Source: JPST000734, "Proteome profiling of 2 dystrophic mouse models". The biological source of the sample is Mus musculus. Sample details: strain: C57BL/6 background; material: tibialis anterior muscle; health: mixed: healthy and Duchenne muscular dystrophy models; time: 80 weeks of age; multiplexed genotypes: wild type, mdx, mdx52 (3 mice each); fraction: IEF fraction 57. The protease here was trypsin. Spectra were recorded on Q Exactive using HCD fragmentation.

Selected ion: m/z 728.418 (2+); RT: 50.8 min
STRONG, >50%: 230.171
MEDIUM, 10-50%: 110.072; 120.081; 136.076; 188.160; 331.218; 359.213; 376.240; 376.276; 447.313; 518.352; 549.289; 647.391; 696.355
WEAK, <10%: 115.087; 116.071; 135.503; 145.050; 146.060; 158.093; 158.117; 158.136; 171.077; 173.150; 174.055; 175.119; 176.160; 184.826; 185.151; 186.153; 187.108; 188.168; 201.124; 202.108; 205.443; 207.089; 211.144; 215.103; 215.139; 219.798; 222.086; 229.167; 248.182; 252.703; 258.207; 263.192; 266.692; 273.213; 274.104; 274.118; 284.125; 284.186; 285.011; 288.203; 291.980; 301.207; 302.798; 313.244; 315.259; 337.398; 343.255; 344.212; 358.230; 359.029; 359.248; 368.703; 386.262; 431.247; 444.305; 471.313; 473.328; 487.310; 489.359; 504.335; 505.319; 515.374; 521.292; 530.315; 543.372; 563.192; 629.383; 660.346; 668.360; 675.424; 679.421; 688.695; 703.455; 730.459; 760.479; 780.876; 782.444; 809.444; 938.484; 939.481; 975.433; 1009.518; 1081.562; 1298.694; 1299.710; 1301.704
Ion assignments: y1 +K[+229.1629] (376.276), y2 +A (447.313), y3 +A (518.352), y4 +E (647.391), y5 +L (760.479), b1 +[+229.1629]-E (359.213), b2 +W[+3.9949] (549.289), b3 +F (696.355), b4 +L (809.444), b5 +E (938.484), b6 +A (1009.518), y1-17 (359.248), y4-18 (629.383), a1 (331.218), a2 (521.292), a3 (668.360), F immonium (120.081), intact tag (230.171)
Ranked matches:
* [+229.1629]-EW[+3.9949]FLEAAK[+229.1629] (0.90)
Explained intensity: 50%
Bond coverage: 7 of 7
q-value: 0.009
Residues the ladder does not order: none